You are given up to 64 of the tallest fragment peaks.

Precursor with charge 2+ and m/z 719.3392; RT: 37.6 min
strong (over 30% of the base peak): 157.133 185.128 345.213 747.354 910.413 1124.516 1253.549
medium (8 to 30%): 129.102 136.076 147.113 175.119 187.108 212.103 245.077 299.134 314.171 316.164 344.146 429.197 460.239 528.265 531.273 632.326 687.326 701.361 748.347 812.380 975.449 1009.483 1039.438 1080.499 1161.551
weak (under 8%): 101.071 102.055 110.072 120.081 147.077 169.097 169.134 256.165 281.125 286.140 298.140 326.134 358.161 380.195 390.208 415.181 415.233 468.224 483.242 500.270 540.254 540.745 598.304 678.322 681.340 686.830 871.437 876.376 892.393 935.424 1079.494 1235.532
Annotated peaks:
147.11	y1
345.21	y3
460.24	y4
531.27	y5
632.33	y6
747.35	y7
910.41	y8
1009.48	y9
1124.52	y10
1253.55	y11
185.13	b2
314.17	b3
429.20	b4
528.27	b5
129.10	y1-H2O
892.39	y8-H2O
1235.53	y11-H2O
157.13	a2
500.27	a5
245.08	int ED
326.13	int EDV-H2O
344.15	int EDV
358.16	int LED
102.06	E immonium
136.08	Y immonium
Best match: ALEDVYDTADPTK (99%)
Calculated monoisotopic mass: 1436.6671 Da; Precursor mass error: -2.3 ppm; Backbone bonds with an ion: 10 of 12; Organism: Paracoccus denitrificans; Stretches of unproven order: A1-L2, P11-T12

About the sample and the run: Material from Paracoccus denitrificans SD1 was analysed. Recorded for this sample: material: cells. Digest: trypsin. For these measurements the instrument was Orbitrap Exploris 480 and fragmentation was done by HCD.